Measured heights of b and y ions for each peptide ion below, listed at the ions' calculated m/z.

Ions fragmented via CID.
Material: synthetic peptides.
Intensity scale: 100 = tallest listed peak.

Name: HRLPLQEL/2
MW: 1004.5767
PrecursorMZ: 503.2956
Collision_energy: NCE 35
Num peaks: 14
261.14 3 y2+
294.17 18 b2+
309.20 4 b5++
373.23 34 b6++
389.20 5 y3+
407.25 14 b3+
434.77 2 y7++
437.75 100 b7++
599.34 14 y5+
617.39 17 b5+
712.42 16 y6+
745.45 33 b6+
868.53 3 y7+
874.49 4 b7+

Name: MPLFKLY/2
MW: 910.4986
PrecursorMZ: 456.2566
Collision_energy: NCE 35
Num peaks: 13
182.08 6 y1+
229.10 4 b2+
295.17 4 y2+
342.18 21 b3+
365.72 1 b6++
390.74 100 y6++
423.26 4 y3+
489.25 2 b4+
570.33 14 y4+
617.35 3 b5+
683.41 26 y5+
730.43 9 b6+
780.47 51 y6+

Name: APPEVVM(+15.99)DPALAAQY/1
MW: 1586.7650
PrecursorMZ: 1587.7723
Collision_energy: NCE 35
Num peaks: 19
494.26 8 b5+
565.30 5 y5+
593.33 11 b6+
636.34 1 y6+
733.39 71 y7+
740.36 20 b7+
848.41 6 y8+
855.39 96 b8+
952.44 11 b9+
995.45 14 y9+
1023.48 26 b10+
1094.52 11 y10+
1136.57 80 b11+
1193.59 4 y11+
1207.60 100 b12+
1278.64 72 b13+
1406.70 96 b14+
1419.68 41 y13+
1516.74 17 y14+

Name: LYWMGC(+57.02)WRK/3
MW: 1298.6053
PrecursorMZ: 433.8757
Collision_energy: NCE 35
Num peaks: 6
277.15 8 b2+
353.68 1 y5++
419.20 4 y6++
512.24 100 y7++
593.77 11 y8++
594.27 13 b4+

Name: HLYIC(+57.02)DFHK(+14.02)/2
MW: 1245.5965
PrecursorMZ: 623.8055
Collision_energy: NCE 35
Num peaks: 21
251.15 40 b2+
298.19 1 y2+
344.17 1 b5++
401.68 2 b6++
414.21 11 b3+
417.20 5 y6++
445.26 26 y3+
475.22 2 b7++
498.73 4 y7++
527.30 6 b4+
543.74 2 b8++
555.28 11 y8++
560.28 5 y4+
687.33 1 b5+
720.31 14 y5+
802.36 20 b6+
833.40 27 y6+
949.42 3 b7+
996.46 100 y7+
1086.48 6 b8+
1109.54 14 y8+

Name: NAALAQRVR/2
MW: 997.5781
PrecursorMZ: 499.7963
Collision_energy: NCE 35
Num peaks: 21
175.12 39 y1+
186.09 52 b2+
257.12 70 b3+
274.19 18 y2+
279.68 2 y4++
315.20 7 y5++
363.21 5 b7++
370.21 16 b4+
371.74 14 y6++
407.26 27 y7++
412.74 2 b8++
430.29 8 y3+
441.25 5 b5+
442.77 24 y8++
558.35 13 y4+
569.30 15 b6+
629.38 32 y5+
725.41 100 b7+
742.47 18 y6+
813.51 10 y7+
824.47 43 b8+

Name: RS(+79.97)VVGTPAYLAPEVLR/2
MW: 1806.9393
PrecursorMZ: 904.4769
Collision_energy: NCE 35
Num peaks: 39
288.20 4 y2+
324.11 9 b2+
387.27 18 y3+
423.18 2 b3+
424.70 9 b8++
506.24 3 b9++
516.31 2 y4+
522.24 27 b4+
562.78 2 b10++
564.82 8 y10++
579.27 7 b5+
598.30 1 b11++
613.37 50 y5+
615.35 2 y11++
643.86 2 y12++
646.82 4 b12++
680.31 10 b6+
684.40 35 y6+
693.39 6 y13++
711.34 4 b13++
760.88 4 b14++
777.37 2 b7+
797.49 19 y7+
817.42 9 b15++
826.43 4 y15++
848.40 23 b8+
960.55 18 y8+
1011.47 7 b9+
1031.59 6 y9+
1124.55 16 b10+
1128.64 100 y10+
1195.59 23 b11+
1229.69 19 y11+
1286.71 46 y12+
1385.78 22 y13+
1421.68 7 b13+
1484.85 11 y14+
1520.75 4 b14+
1633.83 9 b15+

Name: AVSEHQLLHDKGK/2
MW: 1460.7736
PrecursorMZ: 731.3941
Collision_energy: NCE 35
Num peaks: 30
258.14 2 b3+
326.66 1 b6++
332.23 40 y3+
387.19 1 b4+
439.74 2 b8++
447.26 31 y4+
469.77 2 y8++
508.27 5 b9++
524.25 24 b5+
538.30 35 y9++
565.78 34 b10++
584.32 55 y5+
602.83 11 y10++
629.83 91 b11++
646.34 100 y11++
652.30 37 b6+
658.34 56 b12++
695.88 11 y12++
697.40 38 y6+
765.39 42 b7+
810.48 44 y7+
878.47 66 b8+
938.54 25 y8+
1015.53 47 b9+
1075.60 35 y9+
1130.56 100 b10+
1204.64 3 y10+
1258.65 25 b11+
1291.68 12 y11+
1315.68 2 b12+